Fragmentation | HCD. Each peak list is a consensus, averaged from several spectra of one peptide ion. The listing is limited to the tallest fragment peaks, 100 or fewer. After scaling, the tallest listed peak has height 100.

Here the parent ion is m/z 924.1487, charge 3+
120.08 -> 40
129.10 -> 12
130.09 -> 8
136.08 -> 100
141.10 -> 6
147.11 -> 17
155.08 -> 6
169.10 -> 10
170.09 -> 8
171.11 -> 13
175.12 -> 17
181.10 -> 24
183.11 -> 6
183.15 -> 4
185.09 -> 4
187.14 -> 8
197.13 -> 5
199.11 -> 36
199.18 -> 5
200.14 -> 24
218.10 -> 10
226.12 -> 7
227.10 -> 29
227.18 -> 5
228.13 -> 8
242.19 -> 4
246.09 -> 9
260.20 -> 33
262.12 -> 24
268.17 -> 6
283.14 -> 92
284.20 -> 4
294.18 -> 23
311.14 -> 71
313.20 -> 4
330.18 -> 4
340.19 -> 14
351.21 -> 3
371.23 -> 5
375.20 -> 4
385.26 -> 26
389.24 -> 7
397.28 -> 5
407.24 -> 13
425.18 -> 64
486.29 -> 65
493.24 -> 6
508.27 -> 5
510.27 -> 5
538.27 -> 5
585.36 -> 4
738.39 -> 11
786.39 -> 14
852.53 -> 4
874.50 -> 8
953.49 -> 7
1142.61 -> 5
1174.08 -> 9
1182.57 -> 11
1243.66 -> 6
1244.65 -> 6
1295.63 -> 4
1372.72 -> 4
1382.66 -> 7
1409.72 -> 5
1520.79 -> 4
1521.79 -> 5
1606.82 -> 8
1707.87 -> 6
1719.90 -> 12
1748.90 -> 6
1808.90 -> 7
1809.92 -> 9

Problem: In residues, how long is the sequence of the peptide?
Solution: It contains 25 residues.

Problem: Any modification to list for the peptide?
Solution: Yes, list a sodium ion in place of a proton on E23.

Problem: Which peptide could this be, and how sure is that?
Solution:
- YFNLPTILTTSFETGPNGPLVPELK with a sodium ion in place of a proton (+21.982 Da); the site is not settled - 0.99

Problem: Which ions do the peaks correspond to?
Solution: y1 at 147.11, y2 at 260.20, y4 at 508.27, y8 at 874.50, y11 at 1142.61, y12 at 1243.66, y13 at 1372.72, y15 at 1606.82, y16 at 1707.87, y17 at 1808.90, b2 at 311.14, b3 at 425.18, b4 at 538.27, y1-H2O at 129.10, y1-NH3 at 130.09, y2-H2O at 242.19, a2 at 283.14, a4 at 510.27, int(GP) at 155.08, int(PT-CO) at 171.11, int(PT-H2O) at 181.10, int(VP) at 197.13, int(PT) at 199.11, int(IL-CO) at 199.18, int(NL-CO) at 200.14, int(IL) at 227.18, int(NL) at 228.13, int(FN) at 262.12, int(GPL) at 268.17, int(FNL) at 375.20, immonium F at 120.08, immonium Y at 136.08, y12+i at 1244.65, y17+i at 1809.92

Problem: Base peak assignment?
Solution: m/z 136.08 corresponds to immonium Y, i.e. the immonium ion of tyrosine.